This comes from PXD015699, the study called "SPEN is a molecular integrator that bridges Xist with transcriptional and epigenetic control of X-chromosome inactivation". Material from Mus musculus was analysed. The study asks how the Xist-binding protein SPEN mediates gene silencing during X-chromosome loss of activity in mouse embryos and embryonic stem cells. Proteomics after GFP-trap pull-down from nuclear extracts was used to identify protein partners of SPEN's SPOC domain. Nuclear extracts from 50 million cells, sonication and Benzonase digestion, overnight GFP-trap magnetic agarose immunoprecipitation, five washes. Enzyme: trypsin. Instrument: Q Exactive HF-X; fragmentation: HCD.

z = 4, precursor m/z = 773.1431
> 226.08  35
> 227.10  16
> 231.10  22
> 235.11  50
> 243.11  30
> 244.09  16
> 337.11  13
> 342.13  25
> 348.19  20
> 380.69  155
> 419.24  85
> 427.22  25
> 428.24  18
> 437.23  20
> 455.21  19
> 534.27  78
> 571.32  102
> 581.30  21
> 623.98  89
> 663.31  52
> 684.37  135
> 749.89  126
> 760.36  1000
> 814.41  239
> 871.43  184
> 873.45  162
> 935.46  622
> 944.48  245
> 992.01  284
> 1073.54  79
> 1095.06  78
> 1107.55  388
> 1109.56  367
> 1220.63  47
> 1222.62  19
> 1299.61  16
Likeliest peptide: VRVTDNGLQRVEMENQIYAIPEDIMR - very high
Modified residues: none
Monoisotopic mass: 3088.5434 Da
Error: -0.0 ppm
Matched intensity: 89%
Cleavages seen: 14 of 25
Organism: Mus musculus
Neutral mass: 3088.543 Da
Marked peaks: int(EN-H2O) 226.08; int(PE) 227.10; int(YA) 235.11; int(NQ) 243.11; int(EN) 244.09; int(PED) 342.13; int(IYA) 348.19; y6 2+ 380.69; y3 419.24; b8 2+ 428.24; y7 2+ 437.23; int(IPED) 455.21; y4 534.27; b5 571.32; b15 3+ 581.30; b16 3+ 623.98; y5 663.31; b12 2+ 684.37; b13 2+ 749.89; y6 760.36; b14 2+ 814.41; b15 2+ 871.43; y7 873.45; b16 2+ 935.46; y8 944.48; b17 2+ 992.01; b18 2+ 1073.54; y9 1107.55; y10 1220.63